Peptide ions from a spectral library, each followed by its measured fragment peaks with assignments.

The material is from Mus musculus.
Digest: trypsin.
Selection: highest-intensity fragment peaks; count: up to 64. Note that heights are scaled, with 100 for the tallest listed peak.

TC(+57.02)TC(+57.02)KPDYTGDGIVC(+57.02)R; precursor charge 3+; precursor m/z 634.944
101.071;9
110.071;9
119.082;100
120.080;9
129.102;59
133.043;13 [immonium C(cam)]
136.076;33 [immonium Y]
143.081;8
143.118;8
145.097;15
147.112;15
159.076;6 [internal TG]
171.076;10
174.087;7
175.119;31 [y1]
202.082;12
210.022;7
213.087;12 [internal PD]
227.048;22
234.091;28 [a2]
258.145;8
260.197;16
261.160;11
262.086;72 [b2]
262.117;11
272.125;6
276.156;9
277.154;18
279.134;7
283.141;9
289.132;20 [internal C(+57.02)K]
297.155;6
301.151;16
318.122;10 [y2-NH3]
335.149;17 [y2]
359.267;8
375.224;10
376.157;25
376.222;20
390.180;7 [internal TC(+57.02)K]
434.217;56 [y3]
461.251;6
489.252;5
499.705;6
547.301;14 [y4]
604.323;84 [y5]
618.315;7
626.306;7
626.788;7 [y11++]
690.829;11 [y12++]
719.349;28 [y6]
740.366;9
765.325;8
776.372;82 [y7]
821.367;10 [y14++]
863.342;8 [b7]
868.396;8
869.410;13
877.418;28 [y8]
968.478;21
1026.404;6 [b8]
1040.489;15 [y9]
1234.549;8 [y11-H2O]
1252.562;60 [y11]
P(correct): 0.99